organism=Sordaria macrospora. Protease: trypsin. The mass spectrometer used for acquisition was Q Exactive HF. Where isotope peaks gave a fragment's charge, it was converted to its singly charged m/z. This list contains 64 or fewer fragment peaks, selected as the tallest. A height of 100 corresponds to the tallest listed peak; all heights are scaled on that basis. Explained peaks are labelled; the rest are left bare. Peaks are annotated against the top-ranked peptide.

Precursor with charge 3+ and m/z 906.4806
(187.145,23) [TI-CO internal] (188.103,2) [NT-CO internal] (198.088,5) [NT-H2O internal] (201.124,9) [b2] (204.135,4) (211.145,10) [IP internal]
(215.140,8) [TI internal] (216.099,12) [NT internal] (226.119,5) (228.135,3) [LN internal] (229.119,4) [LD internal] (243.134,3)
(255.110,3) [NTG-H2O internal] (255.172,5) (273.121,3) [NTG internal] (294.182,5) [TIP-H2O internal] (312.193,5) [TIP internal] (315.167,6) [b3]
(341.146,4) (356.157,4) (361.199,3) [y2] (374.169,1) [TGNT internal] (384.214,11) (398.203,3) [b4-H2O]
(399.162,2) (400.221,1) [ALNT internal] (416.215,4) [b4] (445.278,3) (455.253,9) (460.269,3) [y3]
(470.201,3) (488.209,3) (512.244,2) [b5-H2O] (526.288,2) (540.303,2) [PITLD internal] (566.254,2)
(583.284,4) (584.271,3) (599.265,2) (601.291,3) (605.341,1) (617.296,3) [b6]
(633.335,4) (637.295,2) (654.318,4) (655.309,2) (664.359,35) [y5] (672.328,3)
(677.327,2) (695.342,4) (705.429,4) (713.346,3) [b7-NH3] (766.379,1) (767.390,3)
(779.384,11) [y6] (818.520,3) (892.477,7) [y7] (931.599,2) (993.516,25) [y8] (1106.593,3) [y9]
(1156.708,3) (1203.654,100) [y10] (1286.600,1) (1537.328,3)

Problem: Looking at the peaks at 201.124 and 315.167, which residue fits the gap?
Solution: Peak-to-peak difference 114.043; matches asparagine (N), residue mass 114.043.

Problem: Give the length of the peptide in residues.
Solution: 25 residues.

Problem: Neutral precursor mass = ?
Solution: In daltons, 2716.420, from (m/z − 1.00728) × 3.

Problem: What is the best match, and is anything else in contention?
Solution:
1) SLNTNSIALNTGNTIPITLDGFVWR, 0.99

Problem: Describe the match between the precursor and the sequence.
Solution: The error is +0.6 ppm, given a calculated m/z of 906.4801.

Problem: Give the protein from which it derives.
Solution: laccase (SMACR_06098, A0A8S8ZT16), residues 395 to 419.

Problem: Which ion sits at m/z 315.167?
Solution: The signal at m/z 315.167 is annotated b3: the first 3 residues (SLN), charge 1+.

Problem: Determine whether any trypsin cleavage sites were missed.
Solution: No site was missed.